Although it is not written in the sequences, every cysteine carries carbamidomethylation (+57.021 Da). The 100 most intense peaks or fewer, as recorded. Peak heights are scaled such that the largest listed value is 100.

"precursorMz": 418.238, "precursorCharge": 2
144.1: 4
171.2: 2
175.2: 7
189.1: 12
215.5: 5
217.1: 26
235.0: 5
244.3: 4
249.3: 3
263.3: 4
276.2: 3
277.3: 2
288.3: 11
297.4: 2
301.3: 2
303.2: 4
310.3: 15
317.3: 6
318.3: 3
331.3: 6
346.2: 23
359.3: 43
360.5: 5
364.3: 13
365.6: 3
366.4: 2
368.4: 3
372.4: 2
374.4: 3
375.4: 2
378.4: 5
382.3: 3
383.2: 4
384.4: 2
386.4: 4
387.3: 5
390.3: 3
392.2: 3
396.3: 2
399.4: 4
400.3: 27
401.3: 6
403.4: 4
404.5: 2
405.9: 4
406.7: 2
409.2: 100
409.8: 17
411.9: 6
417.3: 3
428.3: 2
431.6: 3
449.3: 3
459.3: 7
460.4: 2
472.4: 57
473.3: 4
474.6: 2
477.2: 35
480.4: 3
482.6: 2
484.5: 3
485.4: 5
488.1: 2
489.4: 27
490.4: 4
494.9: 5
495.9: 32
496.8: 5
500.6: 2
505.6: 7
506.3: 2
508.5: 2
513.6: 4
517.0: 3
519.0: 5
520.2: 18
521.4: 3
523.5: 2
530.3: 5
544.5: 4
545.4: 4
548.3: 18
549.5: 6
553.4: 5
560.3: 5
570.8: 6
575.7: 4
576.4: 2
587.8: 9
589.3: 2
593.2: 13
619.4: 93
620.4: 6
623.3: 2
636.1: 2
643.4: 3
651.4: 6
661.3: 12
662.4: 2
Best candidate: DTFIAIR
Probability correct: 0.99
PTMs: none
Elemental formula: C38H62N10O11
Monoisotopic mass: 834.4600 Da
Explained intensity: 57%
Cleavages seen: 5 of 6
Precursor neutral mass: 834.461 Da
Residues whose order the peaks leave open: D1-T2
Fragment annotation:
* 175.2 = y1
* 189.1 = a2
* 217.1 = b2
* 288.3 = y2
* 310.3 = y5++
* 346.2 = b3-H2O
* 359.3 = y3
* 360.5 = y3 isotope
* 364.3 = b3
* 409.2 = precursor-H2O++
* 459.3 = b4-H2O
* 460.4 = b4-H2O isotope
* 472.4 = y4
* 473.3 = y4 isotope
* 477.2 = b4
* 530.3 = b5-H2O
* 548.3 = b5
* 549.5 = b5 isotope
* 619.4 = y5
* 620.4 = y5 isotope
* 643.4 = b6-H2O
* 661.3 = b6
* 662.4 = b6 isotope

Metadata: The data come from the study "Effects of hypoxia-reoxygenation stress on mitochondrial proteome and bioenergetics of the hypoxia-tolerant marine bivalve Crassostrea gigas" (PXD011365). In terms of species, the sample is from Magallana gigas. Experimental condition: material: gill mitochondria; extract: phosphoprotein-enriched mitochondrial proteins. Protein digestion was performed with trypsin. Fragment m/z values are accurate only to about 0.5.